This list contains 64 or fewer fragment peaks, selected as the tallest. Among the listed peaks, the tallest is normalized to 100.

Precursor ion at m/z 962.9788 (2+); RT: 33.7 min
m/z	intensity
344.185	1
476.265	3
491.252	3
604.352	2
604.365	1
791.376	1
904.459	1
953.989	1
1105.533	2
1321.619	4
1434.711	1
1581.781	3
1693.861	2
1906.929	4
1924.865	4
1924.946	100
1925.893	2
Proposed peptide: TEIFISESNGGADKPGFR
How sure: highly likely
PTMs: none
Formula: C84H129N23O29
Precursor mass error: +5.4 ppm
Matched intensity: 89%
Backbone bonds with an ion: 7 of 17
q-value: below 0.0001
Protein match: Protease complex subunit PrcB family protein (D1632_14570, A0A3M7L7Q8)
Location: 30-47
Species: Chryseobacterium nematophagum
Annotation: {"b3": 344.185, "y4": 476.265, "b4": 491.252, "y5": 604.352, "y15^2": 791.376, "y9": 904.459, "y11": 1105.533, "y13": 1321.619, "y14": 1434.711, "y15": 1581.781, "precursor": 1924.946}

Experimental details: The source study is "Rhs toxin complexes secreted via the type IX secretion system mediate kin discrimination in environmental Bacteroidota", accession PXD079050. Origin (species): Chryseobacterium nematophagum. Sample details: material: culture supernatant (secreted proteins); time: overnight culture; extract: TCA precipitation. Proteolytic enzyme: trypsin. What were the spectra measured on? timsTOF HT.